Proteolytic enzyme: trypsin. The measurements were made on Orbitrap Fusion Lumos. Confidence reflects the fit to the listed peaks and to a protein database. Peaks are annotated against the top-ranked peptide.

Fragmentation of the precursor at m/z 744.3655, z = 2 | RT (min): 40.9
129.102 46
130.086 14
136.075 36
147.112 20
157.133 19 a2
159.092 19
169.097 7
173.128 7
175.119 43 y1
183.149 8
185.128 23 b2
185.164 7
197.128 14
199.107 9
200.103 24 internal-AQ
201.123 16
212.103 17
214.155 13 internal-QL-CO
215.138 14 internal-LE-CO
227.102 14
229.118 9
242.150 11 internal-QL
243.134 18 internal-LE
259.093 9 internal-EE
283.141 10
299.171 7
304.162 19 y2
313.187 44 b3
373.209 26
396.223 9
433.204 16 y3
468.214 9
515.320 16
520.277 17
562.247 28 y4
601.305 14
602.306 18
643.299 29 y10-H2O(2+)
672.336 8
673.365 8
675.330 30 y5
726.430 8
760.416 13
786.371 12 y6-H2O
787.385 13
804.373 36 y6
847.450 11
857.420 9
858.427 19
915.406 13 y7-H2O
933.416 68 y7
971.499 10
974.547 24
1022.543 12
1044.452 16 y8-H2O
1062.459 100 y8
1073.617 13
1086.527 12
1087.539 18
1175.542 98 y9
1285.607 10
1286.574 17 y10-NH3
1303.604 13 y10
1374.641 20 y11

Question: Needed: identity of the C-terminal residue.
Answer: R, arginine.

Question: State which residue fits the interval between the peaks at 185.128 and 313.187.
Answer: A difference of 128.059 is observed; it matches glutamine (Q), residue mass 128.059.

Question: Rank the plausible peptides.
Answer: {"IAQLEEELEEER": 0.99}

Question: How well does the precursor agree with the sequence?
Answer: Since the calculated m/z is 744.3648, the error works out to +0.9 ppm.